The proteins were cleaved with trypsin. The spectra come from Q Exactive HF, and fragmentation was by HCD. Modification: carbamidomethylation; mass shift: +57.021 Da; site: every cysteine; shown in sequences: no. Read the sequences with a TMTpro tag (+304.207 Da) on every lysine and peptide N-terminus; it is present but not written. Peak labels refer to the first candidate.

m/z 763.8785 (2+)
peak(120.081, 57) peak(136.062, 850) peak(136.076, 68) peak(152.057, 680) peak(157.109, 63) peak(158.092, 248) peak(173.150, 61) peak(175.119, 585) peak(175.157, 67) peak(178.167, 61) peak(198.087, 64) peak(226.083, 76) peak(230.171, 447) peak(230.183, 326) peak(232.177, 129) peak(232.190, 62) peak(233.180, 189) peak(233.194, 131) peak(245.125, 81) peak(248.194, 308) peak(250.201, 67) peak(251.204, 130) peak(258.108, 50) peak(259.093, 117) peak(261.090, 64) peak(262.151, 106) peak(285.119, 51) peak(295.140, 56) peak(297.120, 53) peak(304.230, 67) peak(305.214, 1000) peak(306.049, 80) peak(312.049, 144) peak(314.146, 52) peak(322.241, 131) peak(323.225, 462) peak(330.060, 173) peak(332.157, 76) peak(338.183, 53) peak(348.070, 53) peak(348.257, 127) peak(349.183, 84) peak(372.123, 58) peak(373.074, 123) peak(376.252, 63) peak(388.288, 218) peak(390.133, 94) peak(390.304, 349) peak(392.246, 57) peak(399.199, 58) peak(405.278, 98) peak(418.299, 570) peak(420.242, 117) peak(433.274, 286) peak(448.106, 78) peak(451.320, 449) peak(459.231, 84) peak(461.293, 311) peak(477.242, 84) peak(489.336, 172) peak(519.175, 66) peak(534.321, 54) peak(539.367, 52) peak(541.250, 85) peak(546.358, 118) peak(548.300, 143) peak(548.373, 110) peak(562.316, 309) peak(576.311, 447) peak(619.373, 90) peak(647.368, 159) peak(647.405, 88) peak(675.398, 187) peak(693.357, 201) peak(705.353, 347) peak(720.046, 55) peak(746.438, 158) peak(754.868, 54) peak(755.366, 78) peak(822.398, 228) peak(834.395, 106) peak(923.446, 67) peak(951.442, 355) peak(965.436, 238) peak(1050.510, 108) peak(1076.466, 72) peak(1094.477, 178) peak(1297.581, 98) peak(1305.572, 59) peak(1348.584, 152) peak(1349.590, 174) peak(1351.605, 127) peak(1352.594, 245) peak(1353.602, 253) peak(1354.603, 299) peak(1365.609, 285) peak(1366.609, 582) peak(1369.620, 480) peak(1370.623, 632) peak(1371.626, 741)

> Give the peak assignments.
y1-H2O 157.109; y1-NH3 158.092; y1 175.119; y2-NH3 245.125; y2 262.151; intact tag 305.214; y3-NH3 332.157; y3 349.183; internal-EMQ(deam)-H2O 372.123; internal-EMQ(deam) 390.133; a1 405.278; b1 433.274; y4-H2O 459.231; y4 477.242; internal-EMQ(deam)E 519.175; a2 534.321; b2 562.316; y5 576.311; b3 693.357; y6 705.353; precursor-H2O++ 754.868; precursor-NH3++ 755.366; b4 822.398; y7 834.395; a5 923.446; b5 951.442; y8 965.436; b6 1050.510; y9-H2O 1076.466; y9 1094.477

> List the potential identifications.
#1 QEMQ(deam)EVQSSR, 99%